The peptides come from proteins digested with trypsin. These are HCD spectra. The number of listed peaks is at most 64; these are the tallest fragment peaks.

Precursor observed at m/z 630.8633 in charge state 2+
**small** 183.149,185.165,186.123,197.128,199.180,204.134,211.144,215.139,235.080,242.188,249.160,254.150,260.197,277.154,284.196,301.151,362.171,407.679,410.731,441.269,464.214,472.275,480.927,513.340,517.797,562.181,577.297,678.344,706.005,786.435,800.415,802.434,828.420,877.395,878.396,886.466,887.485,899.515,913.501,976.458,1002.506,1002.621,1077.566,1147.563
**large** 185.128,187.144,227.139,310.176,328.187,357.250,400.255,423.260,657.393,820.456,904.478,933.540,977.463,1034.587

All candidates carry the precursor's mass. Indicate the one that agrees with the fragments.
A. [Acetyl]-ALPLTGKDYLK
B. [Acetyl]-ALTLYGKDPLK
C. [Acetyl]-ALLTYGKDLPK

B, [Acetyl]-ALTLYGKDPLK. Matched b and y ions stand at 5 for A, 13 for B and 10 for C.

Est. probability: 99%
Marked peaks: 183.149 int PL-CO, 186.123 int GK, 187.144 int LT-CO, 197.128 int LT-H2O, 211.144 int PL, 215.139 int LT, 227.139 b2, 242.188 y2-H2O, 249.160 int LY-CO, 260.197 y2, 277.154 int LY, 301.151 int GKD, 310.176 b3-H2O, 328.187 b3, 357.250 y3, 410.731 y7++, 423.260 b4-H2O, 441.269 b4, 464.214 int YGKD, 472.275 y4, 517.797 y9++, 657.393 y6, 820.456 y7, 886.466 b8-H2O, 904.478 b8, 933.540 y8, 1034.587 y9